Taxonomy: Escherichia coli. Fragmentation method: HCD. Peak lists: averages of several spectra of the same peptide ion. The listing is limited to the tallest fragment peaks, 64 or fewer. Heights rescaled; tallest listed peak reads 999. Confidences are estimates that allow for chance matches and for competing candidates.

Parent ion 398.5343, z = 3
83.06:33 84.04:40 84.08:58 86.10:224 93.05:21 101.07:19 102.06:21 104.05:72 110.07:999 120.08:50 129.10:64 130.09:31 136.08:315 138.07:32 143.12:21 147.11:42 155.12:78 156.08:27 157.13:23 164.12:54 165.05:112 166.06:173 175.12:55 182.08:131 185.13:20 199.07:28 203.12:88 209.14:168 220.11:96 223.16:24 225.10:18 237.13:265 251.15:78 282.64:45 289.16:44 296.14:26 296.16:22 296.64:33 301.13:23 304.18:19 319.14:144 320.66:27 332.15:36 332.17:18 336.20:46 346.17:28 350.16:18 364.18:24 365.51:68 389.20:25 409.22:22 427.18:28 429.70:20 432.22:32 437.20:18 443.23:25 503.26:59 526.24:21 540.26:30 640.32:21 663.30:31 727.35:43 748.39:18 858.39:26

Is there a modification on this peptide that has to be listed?
Modifications to report: none.

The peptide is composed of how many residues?
A total of 10 residues.

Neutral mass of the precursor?
From (m/z − 1.00728) × 3 we get 1192.581 Da.

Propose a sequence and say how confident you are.
VHVMSHALHY
Conf.: 0.99

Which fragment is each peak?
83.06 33 ?
84.04 40 ?
84.08 58 ?
86.10 224 immonium L/I
93.05 21 ?
101.07 19 ?
102.06 21 ?
104.05 72 immonium M
110.07 999 immonium H
120.08 50 ?
129.10 64 ?
130.09 31 ?
136.08 315 immonium Y
138.07 32 ?
143.12 21 ?
147.11 42 ?
155.12 78 ?
156.08 27 ?
157.13 23 internal AL-CO
164.12 54 ?
165.05 112 ?
166.06 173 ?
175.12 55 ?
182.08 131 y1
185.13 20 internal AL
199.07 28 ?
203.12 88 ?
209.14 168 a2
220.11 96 ?
223.16 24 internal LH-CO
225.10 18 internal SH
237.13 265 b2
251.15 78 internal LH
282.64 45 ?
289.16 44 ?
296.14 26 internal SHA
296.16 22 ?
296.64 33 ?
301.13 23 y2-H2O
304.18 19 ?
319.14 144 y2
320.66 27 y5^2
332.15 36 ?
332.17 18 ?
336.20 46 b3
346.17 28 b6^2
350.16 18 ?
364.18 24 y6^2
365.51 68 y9^3
389.20 25 ?
409.22 22 internal SHAL
427.18 28 internal MSHA
429.70 20 y7^2
432.22 32 y3
437.20 18 ?
443.23 25 ?
503.26 59 y4
526.24 21 ?
540.26 30 ?
640.32 21 y5
663.30 31 ?
727.35 43 y6
748.39 18 ?
858.39 26 y7